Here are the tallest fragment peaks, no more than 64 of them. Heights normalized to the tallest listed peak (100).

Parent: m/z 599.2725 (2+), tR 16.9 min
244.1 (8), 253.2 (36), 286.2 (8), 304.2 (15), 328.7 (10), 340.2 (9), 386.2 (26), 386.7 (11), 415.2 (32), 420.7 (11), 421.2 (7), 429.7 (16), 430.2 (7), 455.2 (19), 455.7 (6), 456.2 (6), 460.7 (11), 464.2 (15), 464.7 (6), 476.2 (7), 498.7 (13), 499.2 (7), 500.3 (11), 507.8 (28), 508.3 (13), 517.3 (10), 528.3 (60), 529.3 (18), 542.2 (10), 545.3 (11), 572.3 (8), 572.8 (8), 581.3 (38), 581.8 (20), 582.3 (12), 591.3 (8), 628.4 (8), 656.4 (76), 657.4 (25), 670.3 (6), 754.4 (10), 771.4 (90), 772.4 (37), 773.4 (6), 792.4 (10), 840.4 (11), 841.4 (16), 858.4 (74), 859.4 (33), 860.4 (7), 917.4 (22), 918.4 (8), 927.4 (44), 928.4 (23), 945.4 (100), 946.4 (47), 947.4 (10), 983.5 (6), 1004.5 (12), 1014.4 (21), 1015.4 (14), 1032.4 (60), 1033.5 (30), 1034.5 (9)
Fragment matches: [(253.2, "y2+"), (286.2, "b2+"), (328.7, "b5++"), (340.2, "y3+"), (386.2, "b6++"), (415.2, "b3+"), (429.7, "b7++"), (500.3, "a4+"), (528.3, "b4+"), (529.3, "b4+ M+1"), (542.2, "y5+"), (628.4, "a5+"), (656.4, "b5+"), (657.4, "b5+ M+1"), (670.3, "y6+"), (754.4, "b6-NH3+"), (771.4, "b6+"), (772.4, "b6+ M+1"), (840.4, "b7-H2O+"), (841.4, "b7-NH3+"), (858.4, "b7+"), (859.4, "b7+ M+1"), (917.4, "a8+"), (927.4, "b8-H2O+"), (945.4, "b8+"), (946.4, "b8+ M+1"), (1004.5, "a9+"), (1014.4, "b9-H2O+"), (1032.4, "b9+"), (1033.5, "b9+ M+1")]
Putative peptide: REELQDSSSF
Confidence: near certain, 99%
Competing matches: none in contention
Modified residues: none; Calculated monoisotopic mass: 1196.5309 Da; Error: -0.4 ppm; Intensity explained: 71%; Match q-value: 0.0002; From protein: Interphotoreceptor matrix proteoglycan 2 (IMPG2, Q9BZV3); Organism: Homo sapiens; Stretches of unproven order: R1-E2

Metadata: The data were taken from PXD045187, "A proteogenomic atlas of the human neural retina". Derived from Homo sapiens. The proteins were cleaved with chymotrypsin. The instrument in this experiment was timsTOF Pro 2. The fragment scans are low resolution (about ±0.5 m/z).